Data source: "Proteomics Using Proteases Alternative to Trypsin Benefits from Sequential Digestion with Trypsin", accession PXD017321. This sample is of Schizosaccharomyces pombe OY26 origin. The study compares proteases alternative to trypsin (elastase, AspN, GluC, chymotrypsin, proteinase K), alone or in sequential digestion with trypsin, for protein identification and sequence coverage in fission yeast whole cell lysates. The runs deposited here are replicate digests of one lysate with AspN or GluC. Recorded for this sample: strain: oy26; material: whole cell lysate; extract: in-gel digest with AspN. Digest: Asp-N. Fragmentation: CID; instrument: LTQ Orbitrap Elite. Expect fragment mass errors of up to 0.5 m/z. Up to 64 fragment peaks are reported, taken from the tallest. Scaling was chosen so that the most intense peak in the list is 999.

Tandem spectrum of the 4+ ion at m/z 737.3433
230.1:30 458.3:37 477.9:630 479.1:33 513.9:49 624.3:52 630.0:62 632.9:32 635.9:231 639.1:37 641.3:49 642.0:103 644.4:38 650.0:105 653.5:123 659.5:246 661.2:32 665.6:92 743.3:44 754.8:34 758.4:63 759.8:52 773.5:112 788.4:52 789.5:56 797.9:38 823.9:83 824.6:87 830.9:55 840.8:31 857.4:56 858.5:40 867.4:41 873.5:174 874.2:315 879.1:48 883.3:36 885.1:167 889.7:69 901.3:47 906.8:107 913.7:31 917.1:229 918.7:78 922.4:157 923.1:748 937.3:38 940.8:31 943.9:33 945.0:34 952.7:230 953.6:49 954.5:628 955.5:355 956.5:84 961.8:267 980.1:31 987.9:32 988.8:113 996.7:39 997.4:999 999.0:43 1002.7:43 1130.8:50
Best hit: DNVEN[+0.9840]GNEAKRSLEYNSAPNYRELY [0.60] or DNVENGNEAKRSLEYNSAPN[+0.9840]YRELY [0.10] or DNVENGN[+0.9840]EAKRSLEYNSAPNYRELY [0.10] or DNVENGNEAKR[+0.9840]SLEYNSAPNYRELY [0.05]
The site of the modification is ambiguous.
Observed mass: 2945.344 Da
What each peak is, assuming the first:
997.4: b18²⁺
477.9: y7²⁺
954.5: y7
955.5: y7 M+1
961.8: b17²⁺
873.5: b8 or y22³⁺
885.1: b23³⁺
922.4: b24³⁺
906.8: y23³⁺
824.6: y21-H2O³⁺
857.4: y6
759.8: y12²⁺
743.3: y5
458.3: b4
230.1: b2